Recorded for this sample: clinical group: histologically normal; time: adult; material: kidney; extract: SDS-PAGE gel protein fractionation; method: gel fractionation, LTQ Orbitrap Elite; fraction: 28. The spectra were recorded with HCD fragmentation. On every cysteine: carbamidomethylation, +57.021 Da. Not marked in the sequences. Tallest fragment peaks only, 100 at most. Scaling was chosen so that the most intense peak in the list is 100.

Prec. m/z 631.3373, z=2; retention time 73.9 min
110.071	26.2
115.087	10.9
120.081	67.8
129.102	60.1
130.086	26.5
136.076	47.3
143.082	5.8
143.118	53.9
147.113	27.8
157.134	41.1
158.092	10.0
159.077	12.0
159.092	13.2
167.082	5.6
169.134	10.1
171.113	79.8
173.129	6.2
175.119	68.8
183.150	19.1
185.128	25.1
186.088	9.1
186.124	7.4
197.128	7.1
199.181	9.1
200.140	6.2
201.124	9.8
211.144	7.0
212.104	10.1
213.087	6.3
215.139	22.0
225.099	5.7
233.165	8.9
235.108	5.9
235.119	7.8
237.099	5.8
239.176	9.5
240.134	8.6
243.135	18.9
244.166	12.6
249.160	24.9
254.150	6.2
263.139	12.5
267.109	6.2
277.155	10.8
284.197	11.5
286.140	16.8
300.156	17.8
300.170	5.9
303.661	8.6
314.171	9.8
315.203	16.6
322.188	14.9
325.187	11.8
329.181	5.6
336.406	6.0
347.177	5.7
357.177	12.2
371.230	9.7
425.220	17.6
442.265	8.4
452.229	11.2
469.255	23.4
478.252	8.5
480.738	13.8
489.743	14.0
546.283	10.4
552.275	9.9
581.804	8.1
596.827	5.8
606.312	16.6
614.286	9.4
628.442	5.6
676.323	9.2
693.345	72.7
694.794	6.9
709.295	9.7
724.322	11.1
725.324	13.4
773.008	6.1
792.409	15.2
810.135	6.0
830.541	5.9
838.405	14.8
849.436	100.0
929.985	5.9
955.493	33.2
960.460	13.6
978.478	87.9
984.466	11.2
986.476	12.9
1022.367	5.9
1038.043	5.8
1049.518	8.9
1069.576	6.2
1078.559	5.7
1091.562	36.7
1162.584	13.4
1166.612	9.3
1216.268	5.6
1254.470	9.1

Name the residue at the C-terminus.
Arginine [R].

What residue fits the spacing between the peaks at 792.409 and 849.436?
The gap is 57.027, which matches glycine (G), residue mass 57.021.

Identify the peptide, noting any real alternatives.
VALEGVSHFFR - 0.99

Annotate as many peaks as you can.
immonium H at 110.071, immonium F at 120.081, a2 at 143.118, int. AL-CO at 157.134, y1-NH3 at 158.092, b2 at 171.113, y1 at 175.119, int. AL at 185.128, int. LE-CO at 215.139, int. SH at 225.099, int. LE at 243.135, b3 at 284.197, int. EGV at 286.140, int. LEG at 300.156, int. ALE at 314.171, y2 at 322.188, y5²⁺ at 347.177, y7²⁺ at 425.220, y3-NH3 at 452.229, y3 at 469.255, y8-H2O²⁺ at 480.738, y8²⁺ at 489.743, y9²⁺ at 546.283, y10²⁺ at 581.804, y4 at 606.312, y5-NH3 at 676.323, y5 at 693.345, y6 at 792.409, y7 at 849.436, y8-H2O at 960.460, y8 at 978.478, y9 at 1091.562

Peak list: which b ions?
b2 and b3.

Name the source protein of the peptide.
Ferritin light chain (FTL, P02792), residues 43 to 53.